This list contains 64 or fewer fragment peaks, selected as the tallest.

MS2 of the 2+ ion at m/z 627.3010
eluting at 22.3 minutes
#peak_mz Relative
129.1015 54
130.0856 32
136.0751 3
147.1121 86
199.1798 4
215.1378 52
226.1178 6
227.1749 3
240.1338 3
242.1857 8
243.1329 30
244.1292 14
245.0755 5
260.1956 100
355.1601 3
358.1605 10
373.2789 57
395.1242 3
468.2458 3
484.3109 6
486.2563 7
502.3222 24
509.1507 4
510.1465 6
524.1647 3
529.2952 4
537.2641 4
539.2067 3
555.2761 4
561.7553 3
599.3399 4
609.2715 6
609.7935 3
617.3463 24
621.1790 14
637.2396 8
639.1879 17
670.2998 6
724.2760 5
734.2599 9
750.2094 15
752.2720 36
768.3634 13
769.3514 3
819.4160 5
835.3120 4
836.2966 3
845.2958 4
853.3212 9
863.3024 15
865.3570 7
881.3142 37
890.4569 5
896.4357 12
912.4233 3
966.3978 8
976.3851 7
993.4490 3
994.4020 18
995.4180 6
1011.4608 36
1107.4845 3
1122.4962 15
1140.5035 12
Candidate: IEDKC[+47.9847]DEILK (0.90)
Mods: trioxidation on C5
Molecular formula: C51H88N12O22S
Calculated monoisotopic mass: 1252.5857 Da
Precursor mass error: +1.4 ppm
Explained intensity: 83%
Cleavages seen: 9 of 9
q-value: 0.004
From protein: Heat shock protein hsp-1 (hsp-1, P09446)
Location: 571-580
Species: Caenorhabditis elegans
Observed mass: 1252.587 Da
Residues the ladder does not order: none
Ion assignments:
129.1015,y1-H2O+
130.0856,y1-NH3+
147.1121,y1+
199.1798,int. IL-CO
215.1378,a2+
227.1749,int. IL
242.1857,y2-H2O+
243.1329,b2+
244.1292,int. DK
245.0755,int. ED
260.1956,y2+
358.1605,b3+
373.2789,y3+
395.1242,int. DKC[+47.9847]
468.2458,b4-H2O+
484.3109,y4-H2O+
486.2563,b4+
502.3222,y4+
509.1507,int. C[+47.9847]DEI
510.1465,int. DKC[+47.9847]D
524.1647,int. EDKC[+47.9847]
561.7553,y9-H2O++
599.3399,y5-H2O+
617.3463,y5+
724.2760,a6+
734.2599,b6-H2O+
752.2720,b6+
853.3212,a7+
863.3024,b7-H2O+
881.3142,b7+
896.4357,y7+
966.3978,a8+
976.3851,b8-H2O+
993.4490,y8-H2O+
994.4020,b8+
1011.4608,y8+
1107.4845,b9+
1122.4962,y9-H2O+
1140.5035,y9+

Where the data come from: The sample derives from Caenorhabditis elegans. The sample: material: embryos; treatment: heat stress (26 °C); extract: GFP-Trap immunoprecipitation. Protease: trypsin. Tandem mass spectra were obtained on Orbitrap Exploris 480 by means of HCD fragmentation.